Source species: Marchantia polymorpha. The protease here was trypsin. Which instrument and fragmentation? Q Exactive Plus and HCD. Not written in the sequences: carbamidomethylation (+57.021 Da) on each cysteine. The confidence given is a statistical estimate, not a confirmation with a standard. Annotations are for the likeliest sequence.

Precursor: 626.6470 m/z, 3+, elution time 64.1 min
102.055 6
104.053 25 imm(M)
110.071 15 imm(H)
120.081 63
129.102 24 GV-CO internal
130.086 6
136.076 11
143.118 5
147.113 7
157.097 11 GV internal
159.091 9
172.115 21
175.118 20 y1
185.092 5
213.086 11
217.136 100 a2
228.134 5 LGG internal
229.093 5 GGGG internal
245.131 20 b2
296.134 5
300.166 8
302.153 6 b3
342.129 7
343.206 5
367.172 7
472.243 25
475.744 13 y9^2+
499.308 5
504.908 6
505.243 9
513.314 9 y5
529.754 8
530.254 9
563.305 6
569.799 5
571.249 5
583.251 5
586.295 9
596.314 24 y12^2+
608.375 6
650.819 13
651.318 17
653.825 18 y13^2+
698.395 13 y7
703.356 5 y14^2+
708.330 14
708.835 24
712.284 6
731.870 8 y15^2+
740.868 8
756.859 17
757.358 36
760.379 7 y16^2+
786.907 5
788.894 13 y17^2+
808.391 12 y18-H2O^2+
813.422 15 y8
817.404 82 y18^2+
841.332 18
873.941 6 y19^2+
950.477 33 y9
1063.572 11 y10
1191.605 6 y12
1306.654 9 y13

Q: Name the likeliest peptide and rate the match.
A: MLGGGGVDGAIHDNAGPALR (99%)
Probably co-isolated: ASHATDEEFPDEIDTPMDRPAR/4 at m/z 625.78, with b3 296.134, y3 343.206, b4 367.172, y4 499.308, b7 712.284, b8 841.332